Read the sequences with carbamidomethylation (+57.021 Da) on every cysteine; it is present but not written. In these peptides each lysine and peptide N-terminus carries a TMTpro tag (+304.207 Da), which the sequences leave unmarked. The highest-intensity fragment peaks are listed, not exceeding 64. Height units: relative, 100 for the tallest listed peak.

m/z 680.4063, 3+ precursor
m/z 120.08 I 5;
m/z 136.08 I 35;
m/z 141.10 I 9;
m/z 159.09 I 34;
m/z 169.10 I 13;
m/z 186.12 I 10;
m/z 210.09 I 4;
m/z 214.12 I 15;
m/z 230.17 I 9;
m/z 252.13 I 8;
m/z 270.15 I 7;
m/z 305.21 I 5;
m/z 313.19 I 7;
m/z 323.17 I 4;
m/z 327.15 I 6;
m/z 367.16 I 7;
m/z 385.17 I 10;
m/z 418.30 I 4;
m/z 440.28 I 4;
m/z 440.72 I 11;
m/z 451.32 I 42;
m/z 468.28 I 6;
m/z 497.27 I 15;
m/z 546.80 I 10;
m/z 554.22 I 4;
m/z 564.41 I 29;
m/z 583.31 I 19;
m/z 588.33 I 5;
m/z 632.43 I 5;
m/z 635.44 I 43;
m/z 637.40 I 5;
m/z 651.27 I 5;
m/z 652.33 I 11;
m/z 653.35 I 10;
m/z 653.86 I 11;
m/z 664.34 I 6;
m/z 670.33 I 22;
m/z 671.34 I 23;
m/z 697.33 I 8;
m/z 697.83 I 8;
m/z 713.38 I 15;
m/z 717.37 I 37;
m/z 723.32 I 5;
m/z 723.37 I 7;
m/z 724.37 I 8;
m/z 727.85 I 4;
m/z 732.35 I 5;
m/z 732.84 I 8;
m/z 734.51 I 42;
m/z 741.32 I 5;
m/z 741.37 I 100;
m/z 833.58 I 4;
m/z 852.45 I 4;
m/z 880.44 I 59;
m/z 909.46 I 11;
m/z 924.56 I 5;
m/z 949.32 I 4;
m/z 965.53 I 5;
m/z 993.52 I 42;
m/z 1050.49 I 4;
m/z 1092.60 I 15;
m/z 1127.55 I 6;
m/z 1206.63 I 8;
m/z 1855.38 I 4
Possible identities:
1) PGEEYIVNVVALK 0.99
Mods: only the fixed ones
Molecular formula: C82[13C]14H157N17[15N]4O26
Share of listed intensity explained: 45%
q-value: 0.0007
From protein: Tenascin-R (Tnr, Q8BYI9)
Protein's organism: Mus musculus
Observed mass: 2038.197 Da
Fragment matches: 136.08: Y immonium, 186.12: internal VN-28, 214.12: internal VN, 305.21: tag ion, 313.19: internal VNV, 451.32: y1, 564.41: y2, 588.33: b3, 635.44: y3, 717.37: b4, 734.51: y4, 833.58: y5, 880.44: b5, 965.53: a6, 993.52: b6, 1092.60: b7, 1206.63: b8

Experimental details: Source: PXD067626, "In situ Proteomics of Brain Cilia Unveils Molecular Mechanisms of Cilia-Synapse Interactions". The specimen is from Mus musculus. The sample: extract: streptavidin-enriched biotinylated proteins; fraction: fraction 8. The digest was prepared with trypsin. For these spectra the fragmentation method was HCD.